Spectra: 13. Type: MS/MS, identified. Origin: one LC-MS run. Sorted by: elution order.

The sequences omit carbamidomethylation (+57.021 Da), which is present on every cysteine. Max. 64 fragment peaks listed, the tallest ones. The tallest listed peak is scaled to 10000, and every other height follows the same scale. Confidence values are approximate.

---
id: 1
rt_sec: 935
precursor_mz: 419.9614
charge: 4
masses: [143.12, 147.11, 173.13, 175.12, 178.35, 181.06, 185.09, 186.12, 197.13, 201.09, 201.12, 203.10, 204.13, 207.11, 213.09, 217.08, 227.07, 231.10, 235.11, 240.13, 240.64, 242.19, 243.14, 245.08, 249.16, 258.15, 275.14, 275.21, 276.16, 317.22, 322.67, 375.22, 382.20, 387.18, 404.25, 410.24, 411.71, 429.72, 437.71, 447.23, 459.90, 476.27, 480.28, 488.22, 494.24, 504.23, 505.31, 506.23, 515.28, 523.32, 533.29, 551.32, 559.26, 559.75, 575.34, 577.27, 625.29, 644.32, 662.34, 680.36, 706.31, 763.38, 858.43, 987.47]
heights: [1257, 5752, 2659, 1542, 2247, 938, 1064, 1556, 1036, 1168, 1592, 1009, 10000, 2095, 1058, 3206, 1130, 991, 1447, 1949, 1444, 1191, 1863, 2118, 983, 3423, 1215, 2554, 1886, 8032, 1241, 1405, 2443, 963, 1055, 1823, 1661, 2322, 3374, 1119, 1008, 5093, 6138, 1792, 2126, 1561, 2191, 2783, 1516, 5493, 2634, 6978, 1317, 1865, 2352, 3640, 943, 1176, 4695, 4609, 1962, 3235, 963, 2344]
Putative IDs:
1. EGLKLEDETEEEKK 99%
Mods: none
Error: +0.8 ppm
Matched intensity: 27%
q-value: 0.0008
Identified fragments:
* 147.11 = y1
* 523.32 = b5-H2O
* 258.15 = y4-H2O^2
* 437.71 = y7-H2O^2
* 763.38 = y6
* 533.29 = y4
* 275.21 = y2
* 382.20 = y6^2
* 559.75 = y9-H2O^2
* 410.24 = b4-H2O
* 504.23 = y8^2
* 515.28 = y4-H2O
* 322.67 = y5-H2O^2
* 644.32 = y5-H2O
* 404.25 = y3
* 459.90 = y11^3
* 625.29 = y10^2
Probably mixed in: M[Oxidation]KETAEAYLGK (3+), giving y2 204.13, y3 317.22, y4 480.28, b4 506.23, y5 551.32, b5 577.27, y6 680.36, b6 706.31

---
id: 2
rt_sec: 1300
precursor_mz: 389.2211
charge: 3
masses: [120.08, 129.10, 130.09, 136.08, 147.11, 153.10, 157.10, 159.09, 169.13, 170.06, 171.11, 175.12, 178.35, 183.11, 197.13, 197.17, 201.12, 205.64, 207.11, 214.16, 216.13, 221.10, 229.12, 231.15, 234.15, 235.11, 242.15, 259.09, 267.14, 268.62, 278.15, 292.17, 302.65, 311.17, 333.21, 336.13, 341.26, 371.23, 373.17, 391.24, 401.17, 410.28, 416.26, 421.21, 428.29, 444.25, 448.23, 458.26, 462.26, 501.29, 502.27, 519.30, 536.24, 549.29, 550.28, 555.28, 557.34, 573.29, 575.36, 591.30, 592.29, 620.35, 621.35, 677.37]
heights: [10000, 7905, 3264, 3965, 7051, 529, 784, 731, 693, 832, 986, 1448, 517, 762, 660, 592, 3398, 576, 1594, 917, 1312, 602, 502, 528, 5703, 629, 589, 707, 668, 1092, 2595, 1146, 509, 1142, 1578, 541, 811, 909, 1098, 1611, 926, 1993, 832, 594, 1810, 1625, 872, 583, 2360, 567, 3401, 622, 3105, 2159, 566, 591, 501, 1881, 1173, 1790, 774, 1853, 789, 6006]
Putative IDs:
1. KVLSFEEVSK 99%
Mods: none
Error: +2.1 ppm
Matched intensity: 47%
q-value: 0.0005
Protein: Cytochrome b5 isoform E (CYTB5-E, Q42342)
Identified fragments:
* 120.08 = immonium F
* 129.10 = y1-H2O
* 147.11 = y1
* 234.15 = y2
* 130.09 = y1-NH3
* 462.26 = y4
* 410.28 = b4-H2O
* 573.29 = y5-H2O
* 428.29 = b4
* 591.30 = y5
* 444.25 = y4-H2O
* 333.21 = y3
* 216.13 = y2-H2O
* 575.36 = b5
* 341.26 = b3
* 205.64 = b4-H2O^2
* 557.34 = b5-H2O
Probably mixed in: YKEDIQLMK (3+), giving y2 278.15, b2 292.17, y3 391.24, b3 421.21, y4 519.30, b4 536.24

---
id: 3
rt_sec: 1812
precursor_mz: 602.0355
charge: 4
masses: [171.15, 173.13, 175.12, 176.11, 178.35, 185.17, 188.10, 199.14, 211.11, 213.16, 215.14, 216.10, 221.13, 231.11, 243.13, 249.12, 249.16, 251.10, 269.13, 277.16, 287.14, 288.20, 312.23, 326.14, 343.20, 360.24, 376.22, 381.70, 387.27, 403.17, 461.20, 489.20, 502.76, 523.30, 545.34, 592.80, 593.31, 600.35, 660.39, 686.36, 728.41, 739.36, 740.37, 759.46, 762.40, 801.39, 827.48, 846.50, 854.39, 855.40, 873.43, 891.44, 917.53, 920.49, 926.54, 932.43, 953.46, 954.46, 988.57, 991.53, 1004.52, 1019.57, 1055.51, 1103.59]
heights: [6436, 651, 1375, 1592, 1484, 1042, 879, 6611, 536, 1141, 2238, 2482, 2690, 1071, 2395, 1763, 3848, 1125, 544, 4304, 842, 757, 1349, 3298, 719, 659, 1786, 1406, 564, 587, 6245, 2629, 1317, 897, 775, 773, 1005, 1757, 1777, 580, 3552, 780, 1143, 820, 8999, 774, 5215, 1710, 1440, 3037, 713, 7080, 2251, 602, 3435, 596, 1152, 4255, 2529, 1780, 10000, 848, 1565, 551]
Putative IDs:
1. IETGHEDIVHDVQMDYYGKR 90%
Mods: none
Error: +0.5 ppm
Matched intensity: 7%
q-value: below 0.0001
Protein: Protein transport protein SEC13 homolog B (SEC13B, O64740)
Identified fragments:
* 243.13 = b2
* 215.14 = a2
* 175.12 = y1
* 523.30 = y4
* 801.39 = y6
* 360.24 = y3
* 932.43 = y7
* 686.36 = y5
Probably mixed in: VVLECGGTVLR (2+), giving b2 199.14, y2 288.20, b3 312.23, y3 387.27, y5 545.34, y7 762.40, y8 891.44, y9 1004.52, y10 1103.59

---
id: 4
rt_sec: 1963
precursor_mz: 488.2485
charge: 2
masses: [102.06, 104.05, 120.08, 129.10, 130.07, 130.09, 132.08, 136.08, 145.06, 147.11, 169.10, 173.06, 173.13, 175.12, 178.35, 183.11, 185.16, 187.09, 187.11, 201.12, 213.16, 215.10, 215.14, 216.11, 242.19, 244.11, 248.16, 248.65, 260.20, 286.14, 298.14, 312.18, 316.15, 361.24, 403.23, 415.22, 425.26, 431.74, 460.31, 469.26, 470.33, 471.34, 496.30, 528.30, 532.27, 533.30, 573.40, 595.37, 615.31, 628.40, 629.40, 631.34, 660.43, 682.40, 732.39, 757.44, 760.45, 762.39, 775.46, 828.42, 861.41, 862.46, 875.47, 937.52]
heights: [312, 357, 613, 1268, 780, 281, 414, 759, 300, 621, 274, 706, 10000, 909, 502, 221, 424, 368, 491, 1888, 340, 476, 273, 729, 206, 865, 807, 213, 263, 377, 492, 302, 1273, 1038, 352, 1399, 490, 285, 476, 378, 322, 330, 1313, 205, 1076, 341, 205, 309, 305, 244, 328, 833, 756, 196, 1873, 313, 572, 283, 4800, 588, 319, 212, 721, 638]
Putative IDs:
1. GWTVEIDR 90%
Mods: none
Error: +0.3 ppm
Matched intensity: 14%
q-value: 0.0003
Identified fragments:
* 732.39 = y6
* 532.27 = y4
* 175.12 = y1
* 244.11 = b2
* 631.34 = y5
* 216.11 = a2
* 403.23 = y3
* 102.06 = immonium E
Probably mixed in: SIDSLVITK (2+), giving y1 147.11, b2 201.12, y2 248.16, b3 316.15, y3 361.24, y4 460.31, y5 573.40, y6 660.43, y7 775.46

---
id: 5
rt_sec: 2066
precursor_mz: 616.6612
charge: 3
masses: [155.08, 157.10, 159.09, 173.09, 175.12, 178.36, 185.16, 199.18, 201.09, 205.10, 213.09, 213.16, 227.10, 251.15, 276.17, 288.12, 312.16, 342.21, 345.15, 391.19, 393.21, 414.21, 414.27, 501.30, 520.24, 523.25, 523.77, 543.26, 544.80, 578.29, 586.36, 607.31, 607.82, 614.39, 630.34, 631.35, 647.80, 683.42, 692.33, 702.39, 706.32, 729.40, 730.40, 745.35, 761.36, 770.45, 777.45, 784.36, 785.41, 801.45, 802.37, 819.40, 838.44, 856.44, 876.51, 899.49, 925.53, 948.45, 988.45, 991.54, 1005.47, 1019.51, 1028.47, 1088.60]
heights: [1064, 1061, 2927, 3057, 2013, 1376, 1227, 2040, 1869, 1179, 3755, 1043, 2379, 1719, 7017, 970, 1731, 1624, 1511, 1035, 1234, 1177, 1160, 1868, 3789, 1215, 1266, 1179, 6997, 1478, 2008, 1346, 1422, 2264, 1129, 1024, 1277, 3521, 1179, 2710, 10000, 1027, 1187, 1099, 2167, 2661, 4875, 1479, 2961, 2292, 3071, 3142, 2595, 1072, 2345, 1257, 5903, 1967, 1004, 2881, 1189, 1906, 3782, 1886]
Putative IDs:
1. TASEAFSTKPVVMINPR 90%
Mods: none
Error: +0.4 ppm
Matched intensity: 13%
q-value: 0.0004
Protein: (thale cress) hypothetical protein (At3g20680, A0A384KMG1)
Identified fragments:
* 925.53 = y8
* 173.09 = b2
* 838.44 = y15^2
* 175.12 = y1
* 730.40 = y13^2
* 630.34 = y5
* 155.08 = b2-H2O
* 729.40 = y6
Probably mixed in: IHYETTGPEIWEDTR (3+), giving b2 251.15, y2 276.17, y3 391.19, b3 414.21, y4 520.24, b4 543.26, y5 706.32, b6 745.35, b7 802.37, y6 819.40, b9 1028.47

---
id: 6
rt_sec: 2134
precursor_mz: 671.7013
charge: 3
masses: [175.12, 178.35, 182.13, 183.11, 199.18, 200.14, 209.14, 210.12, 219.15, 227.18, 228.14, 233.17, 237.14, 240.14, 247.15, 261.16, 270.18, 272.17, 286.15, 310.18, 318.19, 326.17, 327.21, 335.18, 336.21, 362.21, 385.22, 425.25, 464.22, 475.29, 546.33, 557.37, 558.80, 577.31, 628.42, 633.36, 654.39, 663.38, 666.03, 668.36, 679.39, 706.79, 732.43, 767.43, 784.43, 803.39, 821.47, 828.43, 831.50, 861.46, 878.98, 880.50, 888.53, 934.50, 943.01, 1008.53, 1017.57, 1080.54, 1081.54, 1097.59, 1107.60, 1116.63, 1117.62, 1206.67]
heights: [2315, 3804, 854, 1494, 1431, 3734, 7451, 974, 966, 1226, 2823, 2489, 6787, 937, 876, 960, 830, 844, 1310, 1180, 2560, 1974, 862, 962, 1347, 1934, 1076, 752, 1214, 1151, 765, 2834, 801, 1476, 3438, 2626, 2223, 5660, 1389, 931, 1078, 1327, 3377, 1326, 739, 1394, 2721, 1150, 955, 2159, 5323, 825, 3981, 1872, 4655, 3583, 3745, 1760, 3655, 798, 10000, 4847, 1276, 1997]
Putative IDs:
1. KQDGNILLFRPEENAIR 90%
Mods: none
Error: +0.9 ppm
Matched intensity: 17%
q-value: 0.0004
Identified fragments:
* 878.98 = y15^2
* 943.01 = y16^2
* 821.47 = y14^2
* 633.36 = b11-NH3^2
* 175.12 = y1
* 934.50 = y16-NH3^2
* 666.03 = precursor-NH3^3
* 828.43 = y7
* 679.39 = y11^2
* 385.22 = b7^2
* 240.14 = b2-NH3
Probably mixed in: HVVFGQVIEGMK (2+), giving b2 237.14, y3 335.18, b3 336.21, y4 464.22, y5 577.31, b6 668.36, b7 767.43, y8 861.46, y9 1008.53, y10 1107.60, y11 1206.67

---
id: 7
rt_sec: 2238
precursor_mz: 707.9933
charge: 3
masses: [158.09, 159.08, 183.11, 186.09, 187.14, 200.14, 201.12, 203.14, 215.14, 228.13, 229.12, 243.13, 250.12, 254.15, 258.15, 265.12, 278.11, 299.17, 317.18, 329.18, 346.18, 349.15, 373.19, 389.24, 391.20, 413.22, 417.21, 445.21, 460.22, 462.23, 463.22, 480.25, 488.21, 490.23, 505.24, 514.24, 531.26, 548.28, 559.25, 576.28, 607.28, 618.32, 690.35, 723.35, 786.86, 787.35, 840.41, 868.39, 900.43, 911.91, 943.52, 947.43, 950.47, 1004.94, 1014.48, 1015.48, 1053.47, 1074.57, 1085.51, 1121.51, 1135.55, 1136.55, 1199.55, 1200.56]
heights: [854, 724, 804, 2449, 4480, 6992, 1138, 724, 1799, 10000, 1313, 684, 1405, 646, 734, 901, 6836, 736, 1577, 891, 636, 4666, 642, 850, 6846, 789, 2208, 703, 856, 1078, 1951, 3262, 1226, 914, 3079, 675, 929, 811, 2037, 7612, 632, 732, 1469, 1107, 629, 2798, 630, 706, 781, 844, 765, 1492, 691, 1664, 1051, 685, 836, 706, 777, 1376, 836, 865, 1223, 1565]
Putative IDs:
1. IDASYYGYRDDEDGILEK 90%
Mods: none
Error: +2.0 ppm
Matched intensity: 9%
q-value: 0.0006
Identified fragments:
* 1004.94 = y17^2
* 947.43 = y16^2
* 229.12 = b2
* 201.12 = a2
* 389.24 = y3
* 911.91 = y15^2
* 900.43 = y8-H2O
* 258.15 = y2-H2O
* 868.39 = y14^2
* 786.86 = y13^2

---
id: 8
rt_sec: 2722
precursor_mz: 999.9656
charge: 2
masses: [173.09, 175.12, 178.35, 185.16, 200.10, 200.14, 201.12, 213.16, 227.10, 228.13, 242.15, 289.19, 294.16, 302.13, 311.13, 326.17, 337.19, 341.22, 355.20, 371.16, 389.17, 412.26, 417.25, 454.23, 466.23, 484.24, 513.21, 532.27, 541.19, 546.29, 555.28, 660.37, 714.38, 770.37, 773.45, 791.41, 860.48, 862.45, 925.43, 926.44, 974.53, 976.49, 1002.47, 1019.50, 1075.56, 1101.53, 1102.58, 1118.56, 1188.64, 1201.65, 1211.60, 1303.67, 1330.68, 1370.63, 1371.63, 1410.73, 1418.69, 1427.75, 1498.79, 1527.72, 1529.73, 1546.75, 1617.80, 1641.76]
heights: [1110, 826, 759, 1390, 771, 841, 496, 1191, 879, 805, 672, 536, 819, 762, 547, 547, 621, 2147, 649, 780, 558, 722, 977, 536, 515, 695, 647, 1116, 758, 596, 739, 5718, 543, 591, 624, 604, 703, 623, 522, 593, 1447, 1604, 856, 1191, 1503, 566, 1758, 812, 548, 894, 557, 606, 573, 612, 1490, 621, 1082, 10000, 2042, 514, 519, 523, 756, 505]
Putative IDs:
1. QVMNGVCTALYTDEELR 90%
Mods: only the fixed ones
Error: -1.0 ppm
Matched intensity: 11%
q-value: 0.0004
Identified fragments:
* 417.25 = y3
* 200.14 = a2
* 175.12 = y1
* 228.13 = b2
* 555.28 = y9^2
* 513.21 = b5-NH3
* 1370.63 = y11
* 546.29 = y4
* 926.44 = y7 13C
* 925.43 = y7

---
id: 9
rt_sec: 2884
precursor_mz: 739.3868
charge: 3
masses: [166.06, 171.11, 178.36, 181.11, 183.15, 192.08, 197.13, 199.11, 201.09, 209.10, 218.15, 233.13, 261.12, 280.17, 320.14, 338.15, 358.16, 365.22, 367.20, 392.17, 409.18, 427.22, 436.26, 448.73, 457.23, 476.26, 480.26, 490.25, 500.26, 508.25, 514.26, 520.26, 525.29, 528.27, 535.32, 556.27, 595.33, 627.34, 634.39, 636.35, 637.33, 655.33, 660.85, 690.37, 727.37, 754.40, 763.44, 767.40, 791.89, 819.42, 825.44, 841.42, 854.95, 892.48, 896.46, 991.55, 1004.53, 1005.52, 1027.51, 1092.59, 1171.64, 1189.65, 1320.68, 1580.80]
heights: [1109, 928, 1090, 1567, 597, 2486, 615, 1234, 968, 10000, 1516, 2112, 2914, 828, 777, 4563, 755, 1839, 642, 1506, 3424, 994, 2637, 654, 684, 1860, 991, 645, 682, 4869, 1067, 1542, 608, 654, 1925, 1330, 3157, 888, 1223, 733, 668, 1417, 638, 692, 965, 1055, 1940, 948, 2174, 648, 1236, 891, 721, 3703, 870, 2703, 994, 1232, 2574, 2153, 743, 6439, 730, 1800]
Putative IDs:
1. AHEAVKPYMPTVEEVVAFAK 99%
Mods: none
Error: +1.7 ppm
Matched intensity: 83%
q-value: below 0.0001
Protein: Glutathione S-transferase U13 (GSTU13, Q9FUS6)
Identified fragments:
* 209.10 = b2
* 1189.65 = y11
* 508.25 = b5
* 338.15 = b3
* 892.48 = y8
* 409.18 = b4
* 595.33 = y11^2
* 261.12 = internal PY
* 991.55 = y9
* 436.26 = y4
* 1027.51 = b9
* 791.89 = b14^2
* 1092.59 = y10
* 233.13 = internal PY-CO
* 763.44 = y7
* 535.32 = y5
* 365.22 = y3
* 1580.80 = y14
* 181.11 = a2
* 520.26 = internal KPYM
* 218.15 = y2
* 392.17 = internal PYM
* 655.33 = internal PTVEEV
* 556.27 = internal PTVEE
* 199.11 = internal PT
* 634.39 = y6
* 514.26 = b9^2
* 427.22 = internal PTVE
* 1004.53 = y18^2
* 480.26 = a5
* 201.09 = internal EA
* 727.37 = b13^2
* 171.11 = internal AV
* 841.42 = b15^2
* 896.46 = b8
* 320.14 = b3-H2O
* 358.16 = internal VEE
* 1171.64 = y11-H2O
* 636.35 = b6
* 1320.68 = y12
* 854.95 = y15^2
* 457.23 = internal VEEV
* 448.73 = b8^2
* 367.20 = b7^2
* 660.85 = y12^2

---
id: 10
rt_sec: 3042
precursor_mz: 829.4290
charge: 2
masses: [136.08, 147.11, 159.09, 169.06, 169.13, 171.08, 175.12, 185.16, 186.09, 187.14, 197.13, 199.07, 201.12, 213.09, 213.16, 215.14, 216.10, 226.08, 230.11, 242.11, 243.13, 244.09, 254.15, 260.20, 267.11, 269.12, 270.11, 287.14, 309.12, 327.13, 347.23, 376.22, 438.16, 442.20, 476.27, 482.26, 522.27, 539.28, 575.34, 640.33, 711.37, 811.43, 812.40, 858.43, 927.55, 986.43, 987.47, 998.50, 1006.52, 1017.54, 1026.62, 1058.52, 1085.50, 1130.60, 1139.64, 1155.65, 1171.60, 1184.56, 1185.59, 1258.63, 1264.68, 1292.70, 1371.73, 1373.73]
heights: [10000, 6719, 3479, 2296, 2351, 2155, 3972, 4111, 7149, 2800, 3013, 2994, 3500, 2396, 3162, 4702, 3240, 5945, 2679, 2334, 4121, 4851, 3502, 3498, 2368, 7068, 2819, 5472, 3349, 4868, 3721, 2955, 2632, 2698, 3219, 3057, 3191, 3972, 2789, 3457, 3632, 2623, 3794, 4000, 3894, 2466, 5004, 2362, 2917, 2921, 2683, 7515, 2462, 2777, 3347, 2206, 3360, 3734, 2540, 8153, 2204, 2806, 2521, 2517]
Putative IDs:
1. GQTISLAEFATYGTAK 99%
Mods: none
Error: +4.5 ppm
Matched intensity: 39%
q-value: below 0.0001
Identified fragments:
* 136.08 = immonium Y
* 1258.63 = y12
* 1058.52 = y10
* 186.09 = b2
* 269.12 = b3-H2O
* 147.11 = y1
* 287.14 = b3
* 987.47 = y9
* 858.43 = y8
* 539.28 = y5
* 711.37 = y7
* 201.12 = y2-NH3
* 640.33 = y6
* 1171.60 = y11
* 376.22 = y4
* 270.11 = b3-NH3
* 230.11 = internal GTA
* 1371.73 = y13
* 169.06 = b2-NH3
Probably mixed in: ENTEGEYAGLEHEVVPGVVESLK (3+), giving b2 244.09, y2 260.20, y3 347.23, y4 476.27, y5 575.34, y9 927.55, y10 1026.62

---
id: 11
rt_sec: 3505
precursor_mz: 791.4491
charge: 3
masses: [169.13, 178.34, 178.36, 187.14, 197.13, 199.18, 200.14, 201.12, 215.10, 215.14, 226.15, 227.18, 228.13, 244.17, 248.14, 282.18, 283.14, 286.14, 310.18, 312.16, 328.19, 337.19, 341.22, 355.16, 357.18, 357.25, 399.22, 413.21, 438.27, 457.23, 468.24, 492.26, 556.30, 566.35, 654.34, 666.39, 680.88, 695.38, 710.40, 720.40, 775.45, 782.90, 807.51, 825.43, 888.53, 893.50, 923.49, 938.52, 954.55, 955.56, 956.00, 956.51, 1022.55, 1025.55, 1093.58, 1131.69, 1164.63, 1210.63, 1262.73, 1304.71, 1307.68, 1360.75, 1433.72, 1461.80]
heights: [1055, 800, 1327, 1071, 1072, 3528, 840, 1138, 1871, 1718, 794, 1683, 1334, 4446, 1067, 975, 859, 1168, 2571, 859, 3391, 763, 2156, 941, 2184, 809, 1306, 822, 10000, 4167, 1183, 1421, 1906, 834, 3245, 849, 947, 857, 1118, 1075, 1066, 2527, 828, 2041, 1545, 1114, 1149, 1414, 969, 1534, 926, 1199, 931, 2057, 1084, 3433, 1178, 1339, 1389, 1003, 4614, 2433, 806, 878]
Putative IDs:
1. LLGDVTIANGGVMPNIHSLLLPK 90%
Mods: none
Error: -1.8 ppm
Matched intensity: 19%
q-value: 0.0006
Protein: Probable histone H2A.2 (At3g20670, Q9LHQ5)
Identified fragments:
* 244.17 = y2
* 199.18 = a2
* 1131.69 = y10
* 227.18 = b2
* 1262.73 = y11
* 399.22 = b4
* 1093.58 = b12-NH3
* 566.35 = y10^2
* 807.51 = y7
* 357.25 = y3
* 226.15 = y2-H2O

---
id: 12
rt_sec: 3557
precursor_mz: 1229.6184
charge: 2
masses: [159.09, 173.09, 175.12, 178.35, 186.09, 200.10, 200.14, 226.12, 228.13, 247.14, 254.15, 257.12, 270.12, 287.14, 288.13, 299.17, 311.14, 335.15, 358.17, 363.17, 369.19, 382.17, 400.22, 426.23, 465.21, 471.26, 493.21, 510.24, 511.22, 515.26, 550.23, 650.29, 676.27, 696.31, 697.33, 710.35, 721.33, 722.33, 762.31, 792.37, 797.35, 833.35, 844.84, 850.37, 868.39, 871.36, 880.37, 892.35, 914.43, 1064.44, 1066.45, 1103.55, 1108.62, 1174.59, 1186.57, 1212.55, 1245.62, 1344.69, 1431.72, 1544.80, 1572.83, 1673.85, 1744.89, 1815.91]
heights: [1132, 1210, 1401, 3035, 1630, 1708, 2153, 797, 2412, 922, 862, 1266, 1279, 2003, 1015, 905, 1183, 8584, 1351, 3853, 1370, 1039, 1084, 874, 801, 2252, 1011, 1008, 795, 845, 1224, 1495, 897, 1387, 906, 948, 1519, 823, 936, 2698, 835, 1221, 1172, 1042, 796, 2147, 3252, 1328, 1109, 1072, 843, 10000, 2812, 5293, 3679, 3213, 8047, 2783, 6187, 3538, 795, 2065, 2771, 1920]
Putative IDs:
1. WTVQQAAELSVAAPTIAASLDCR 90%
Mods: only the fixed ones
Error: -4.1 ppm
Matched intensity: 56%
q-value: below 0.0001
Identified fragments:
* 1103.55 = y10
* 335.15 = y2
* 1245.62 = y12
* 1431.72 = y14
* 1174.59 = y11
* 1544.80 = y15
* 1344.69 = y13
* 1744.89 = y17
* 792.37 = y7
* 228.13 = internal VQ
* 200.14 = internal VQ-CO
* 1673.85 = y16
* 1815.91 = y18
* 200.10 = internal QA
* 721.33 = y6
* 650.29 = y5
* 175.12 = y1
* 369.19 = b3-H2O
* 270.12 = b2-H2O
* 257.12 = internal QQ
* 159.09 = immonium W
* 914.43 = b8
* 288.13 = b2
* 697.33 = b6-NH3
* 515.26 = b4

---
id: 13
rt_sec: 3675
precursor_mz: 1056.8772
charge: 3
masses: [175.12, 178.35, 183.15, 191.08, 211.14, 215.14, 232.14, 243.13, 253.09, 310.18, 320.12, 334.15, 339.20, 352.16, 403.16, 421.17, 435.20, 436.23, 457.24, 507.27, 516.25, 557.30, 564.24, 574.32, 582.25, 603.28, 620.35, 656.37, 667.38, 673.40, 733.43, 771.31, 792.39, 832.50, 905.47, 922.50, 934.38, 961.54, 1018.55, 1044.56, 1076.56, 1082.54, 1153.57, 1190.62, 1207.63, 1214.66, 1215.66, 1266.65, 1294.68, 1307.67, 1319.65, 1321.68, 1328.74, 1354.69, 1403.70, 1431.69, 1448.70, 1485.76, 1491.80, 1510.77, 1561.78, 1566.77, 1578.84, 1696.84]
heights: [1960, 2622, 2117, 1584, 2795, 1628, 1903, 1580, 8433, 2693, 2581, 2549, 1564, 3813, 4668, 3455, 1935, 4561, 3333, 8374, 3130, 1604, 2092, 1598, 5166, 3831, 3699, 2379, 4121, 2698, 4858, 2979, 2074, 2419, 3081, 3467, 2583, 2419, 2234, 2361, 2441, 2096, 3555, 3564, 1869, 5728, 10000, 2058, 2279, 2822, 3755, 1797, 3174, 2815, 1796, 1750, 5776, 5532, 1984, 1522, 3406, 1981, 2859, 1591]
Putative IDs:
1. HDVTEPLLIEVDQIYHLACPASPIFYK 99%
Mods: only the fixed ones
Error: +3.0 ppm
Matched intensity: 28%
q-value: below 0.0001
Protein: UDP-glucuronic acid decarboxylase 5 (UXS5, Q9SN95)
Identified fragments:
* 253.09 = b2
* 582.25 = b5
* 667.38 = y5
* 352.16 = b3
* 1153.57 = y10
* 922.50 = y8
* 457.24 = y3
* 905.47 = b8
* 310.18 = y2
* 334.15 = b3-H2O
* 1018.55 = b9
* 1082.54 = y9
* 564.24 = b5-H2O
* 792.39 = b7
* 1266.65 = y11
* 1566.77 = y13
* 435.20 = b4-H2O
* 1403.70 = y12

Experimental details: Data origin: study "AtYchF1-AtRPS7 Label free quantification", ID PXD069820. Organism(s): Arabidopsis thaliana. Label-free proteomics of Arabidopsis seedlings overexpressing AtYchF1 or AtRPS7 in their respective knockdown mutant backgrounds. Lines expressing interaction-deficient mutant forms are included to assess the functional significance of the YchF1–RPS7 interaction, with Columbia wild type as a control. Experimental condition: material: whole seedlings; time: 11 days old. Cleavage enzyme: trypsin. The fragmentation method was HCD, and the measurements were made on Orbitrap Fusion Lumos.